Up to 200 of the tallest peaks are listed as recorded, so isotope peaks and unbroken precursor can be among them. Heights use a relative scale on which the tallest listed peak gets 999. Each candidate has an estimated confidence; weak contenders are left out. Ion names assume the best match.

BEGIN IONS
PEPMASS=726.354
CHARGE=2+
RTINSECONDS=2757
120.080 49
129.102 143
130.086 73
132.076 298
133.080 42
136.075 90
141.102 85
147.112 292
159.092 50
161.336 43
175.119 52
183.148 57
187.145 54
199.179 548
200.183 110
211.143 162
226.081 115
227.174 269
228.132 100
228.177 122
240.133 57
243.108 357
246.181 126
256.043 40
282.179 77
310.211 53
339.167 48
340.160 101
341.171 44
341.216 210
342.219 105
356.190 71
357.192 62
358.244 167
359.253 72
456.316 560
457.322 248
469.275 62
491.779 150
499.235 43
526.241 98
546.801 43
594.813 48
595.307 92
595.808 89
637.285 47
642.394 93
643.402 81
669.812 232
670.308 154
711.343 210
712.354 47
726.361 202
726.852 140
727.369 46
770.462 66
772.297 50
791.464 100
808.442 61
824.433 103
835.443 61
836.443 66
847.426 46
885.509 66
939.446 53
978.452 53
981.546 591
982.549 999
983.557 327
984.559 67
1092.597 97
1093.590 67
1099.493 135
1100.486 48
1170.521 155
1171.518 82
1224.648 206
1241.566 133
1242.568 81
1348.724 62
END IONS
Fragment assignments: 120.080: imm F; 136.075: imm Y; 175.119: y1; 183.148: a2; 211.143: b2; 282.179: b3; 669.812: y11++; 670.308: y11++ 13C; 711.343: y5; 824.433: y6; 939.446: y7; 1099.493: y8; 1100.486: y8 13C; 1170.521: y9; 1171.518: y9 13C; 1241.566: y10; 1242.568: y10 13C
Interpretation: LPAAC[+57.0215]DLPYEFR, probability 0.99
Chemical formula: C66H98N16O19S | Calculated mass: 1450.6915 Da | Intensity explained: 17% | Bonds covered: 8 of 11 | Protein match: UDENN domain-containing protein (CELE_F53H1.3, O45074) | Neutral mass: 1450.693 Da | Residues the ladder does not order: P8-F11

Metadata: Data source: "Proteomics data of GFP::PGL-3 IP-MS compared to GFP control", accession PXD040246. Sample from Caenorhabditis elegans. Experimental condition: material: embryos; treatment: heat stress (26 °C); extract: GFP-Trap immunoprecipitation. Proteins were cut into peptides with trypsin. Spectra were recorded on Orbitrap Exploris 480 using HCD fragmentation.